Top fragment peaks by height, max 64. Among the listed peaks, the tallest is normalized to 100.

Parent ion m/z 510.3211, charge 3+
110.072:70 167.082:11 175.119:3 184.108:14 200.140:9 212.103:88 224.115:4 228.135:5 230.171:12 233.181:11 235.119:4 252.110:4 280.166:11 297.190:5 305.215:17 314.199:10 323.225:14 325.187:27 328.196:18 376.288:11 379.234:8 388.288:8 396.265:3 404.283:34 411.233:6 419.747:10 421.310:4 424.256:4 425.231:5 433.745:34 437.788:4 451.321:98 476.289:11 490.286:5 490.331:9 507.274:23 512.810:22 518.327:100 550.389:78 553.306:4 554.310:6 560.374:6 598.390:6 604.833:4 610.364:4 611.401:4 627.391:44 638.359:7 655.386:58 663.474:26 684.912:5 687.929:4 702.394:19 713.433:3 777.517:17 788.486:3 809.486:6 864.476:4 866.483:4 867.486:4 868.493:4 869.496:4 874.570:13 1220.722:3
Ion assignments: 451.321: y1 +K(tmtpro), 550.389: y2 +V, 663.474: y3 +I, 777.517: y4 +N, 874.570: y5 +P, 437.788: y5++, 404.283: b1 +(tmtpro)-V, 518.327: b2 +N, 655.386: b3 +H, 328.196: b3++, 866.483: b5 +PN, 433.745: b5++, 490.286: b6++ +I, 638.359: b3-NH3, 425.231: b5-NH3++, 376.288: a1, 490.331: a2, 627.391: a3, 184.108: int(PN-CO), 200.140: int(NI-CO), 212.103: int(PN), 224.115: int(NH-CO), 228.135: int(NI), 235.119: int(HP), 252.110: int(NH), 325.187: int(PNI), 424.256: int(PNIV), 110.072: imm H, 305.215: intact tag, 867.486: b5 isotope, 868.493: b5 2nd isotope
Interpretation: (tmtpro)-VNHPNIVK(tmtpro)
Estimated confidence: confident
Could also be: none found
Elemental formula: C57[13C]14H119N15[15N]4O17 | Precursor mass error: +2.1 ppm | Matched intensity: 76% | Bonds covered: 7 of 7 | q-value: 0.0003 | Source protein: Mitogen-activated protein kinase kinase kinase 7 (MAP3K7, O43318) | Measured neutral mass: 1527.941 Da

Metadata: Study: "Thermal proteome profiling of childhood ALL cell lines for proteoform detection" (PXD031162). Organism: Homo sapiens. Experimental condition: material: cells; health: childhood B cell precursor acute lymphoblastic leukemia; extract: soluble protein after heat treatment; fraction: 57. Proteolysis was carried out with trypsin. The peptide ions were fragmented by HCD; the mass spectrometer was Q Exactive HF.